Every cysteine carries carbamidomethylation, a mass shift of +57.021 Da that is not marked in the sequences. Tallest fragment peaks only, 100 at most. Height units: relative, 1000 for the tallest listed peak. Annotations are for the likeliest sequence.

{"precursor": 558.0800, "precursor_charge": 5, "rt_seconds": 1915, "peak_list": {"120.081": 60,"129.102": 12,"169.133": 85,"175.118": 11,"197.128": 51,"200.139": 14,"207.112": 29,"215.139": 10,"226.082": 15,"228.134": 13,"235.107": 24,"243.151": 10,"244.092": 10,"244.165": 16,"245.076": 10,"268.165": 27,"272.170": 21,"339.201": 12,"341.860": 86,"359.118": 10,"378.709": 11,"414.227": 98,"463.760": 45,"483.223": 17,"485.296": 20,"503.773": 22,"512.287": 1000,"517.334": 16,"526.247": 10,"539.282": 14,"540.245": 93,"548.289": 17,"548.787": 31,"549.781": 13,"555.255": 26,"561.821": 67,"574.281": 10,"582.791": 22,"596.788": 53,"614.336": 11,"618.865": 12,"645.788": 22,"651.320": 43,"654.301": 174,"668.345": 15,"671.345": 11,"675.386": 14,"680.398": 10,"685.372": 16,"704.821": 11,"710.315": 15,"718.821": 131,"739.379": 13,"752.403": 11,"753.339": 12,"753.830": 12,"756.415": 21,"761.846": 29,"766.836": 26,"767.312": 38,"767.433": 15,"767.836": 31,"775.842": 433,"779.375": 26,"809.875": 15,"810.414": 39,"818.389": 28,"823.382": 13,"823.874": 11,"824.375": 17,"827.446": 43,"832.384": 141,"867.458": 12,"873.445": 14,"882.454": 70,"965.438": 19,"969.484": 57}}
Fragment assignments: 120.08 = b2-NH3++, 169.13 = internal-VP-CO, 175.12 = y1, 197.13 = internal-VP, 200.14 = internal-NL-CO, 226.08 = internal-EN-H2O, 228.13 = internal-NL, 243.15 = y4++, 244.09 = internal-EN, 245.08 = internal-DE, 268.17 = internal-PVA, 272.17 = y2, 339.20 = internal-PVAA, 341.86 = y10+++, 359.12 = internal-DEN, 378.71 = y7++, 414.23 = y8++, 463.76 = y9++, 483.22 = b8++, 485.30 = y4, 503.77 = y10-NH3++, 512.29 = y10++, 539.28 = internal-PVAAAE, 540.25 = b9++, 555.26 = b14+++, 561.82 = y11++, 596.79 = b10++, 614.34 = y5, 645.79 = b11-NH3++, 651.32 = b5, 654.30 = b11++, 668.35 = y6-NH3, 675.39 = y13++, 685.37 = y6, 710.32 = b12-NH3++, 718.82 = b12++, 739.38 = y7-NH3, 756.42 = y7, 766.84 = b13-H2O++, 775.84 = b13++, 779.38 = b6, 810.41 = y8-NH3, 818.39 = b7-H2O, 823.38 = b14-H2O++, 823.87 = b14-NH3++, 824.38 = b14-NH3++ isotope, 827.45 = y8, 832.38 = b14++, 965.44 = b8
Candidate: VREEHQGENLDENLVPVAAAEGRPR with an M+1 precursor
Certainty: fairly high
Next best: n/a
Mods: none
Theoretical neutral mass: 2784.3903 Da
Share of listed intensity explained: 85%
Bond coverage: 18 of 24
Species: Homo sapiens
Neutral mass: 2785.364 Da (M+1 peak)
Order not shown by the fragments: V1-H5, G7-E8, G22-R23

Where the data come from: The sample is from Homo sapiens. Protease for the digest: trypsin. How were the ions fragmented? By HCD.